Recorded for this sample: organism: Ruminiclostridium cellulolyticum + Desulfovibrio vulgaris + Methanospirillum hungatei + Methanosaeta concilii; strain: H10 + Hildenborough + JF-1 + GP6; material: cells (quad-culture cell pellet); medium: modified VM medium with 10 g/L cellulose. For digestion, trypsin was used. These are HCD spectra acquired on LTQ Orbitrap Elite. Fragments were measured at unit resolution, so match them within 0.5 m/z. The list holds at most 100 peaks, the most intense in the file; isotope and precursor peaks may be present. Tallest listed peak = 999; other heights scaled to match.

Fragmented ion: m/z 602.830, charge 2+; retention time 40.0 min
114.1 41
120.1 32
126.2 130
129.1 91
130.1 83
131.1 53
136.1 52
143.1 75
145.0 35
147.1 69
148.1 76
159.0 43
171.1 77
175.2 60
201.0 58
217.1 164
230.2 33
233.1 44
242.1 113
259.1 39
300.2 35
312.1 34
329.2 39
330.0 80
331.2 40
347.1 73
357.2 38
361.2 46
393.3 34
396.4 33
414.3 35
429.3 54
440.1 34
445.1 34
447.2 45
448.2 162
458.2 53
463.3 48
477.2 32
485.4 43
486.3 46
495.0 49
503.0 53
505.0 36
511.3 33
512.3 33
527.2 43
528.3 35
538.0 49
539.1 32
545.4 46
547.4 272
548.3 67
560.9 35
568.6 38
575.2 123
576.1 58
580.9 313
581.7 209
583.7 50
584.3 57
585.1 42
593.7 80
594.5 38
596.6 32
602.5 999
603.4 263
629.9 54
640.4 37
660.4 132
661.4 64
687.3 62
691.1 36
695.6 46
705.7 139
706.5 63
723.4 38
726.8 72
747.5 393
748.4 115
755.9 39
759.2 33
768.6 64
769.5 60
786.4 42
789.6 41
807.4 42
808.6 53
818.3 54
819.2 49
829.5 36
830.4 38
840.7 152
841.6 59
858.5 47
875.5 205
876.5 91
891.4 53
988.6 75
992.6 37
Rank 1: TDLQSIVSSVR, 0.99
Elemental formula: C50H89N15O19; Monoisotopic mass: 1203.6459 Da; Share of listed intensity explained: 26%; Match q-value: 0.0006; Order not fixed by the main ion series: T1-D2, S9-V10
Peak labels: 747.5 (y7), 547.4 (y5), 875.5 (y8), 217.1 (b2), 448.2 (y4), 660.4 (y6), 748.4 (y7 M+1), 876.5 (y8 M+1), 988.6 (y9), 548.3 (y5 M+1), 661.4 (y6 M+1), 175.2 (y1), 458.2 (b4), 858.5 (y8-NH3), 361.2 (y3), 527.2 (b5-H2O), 640.4 (b6-H2O), 312.1 (b3-H2O)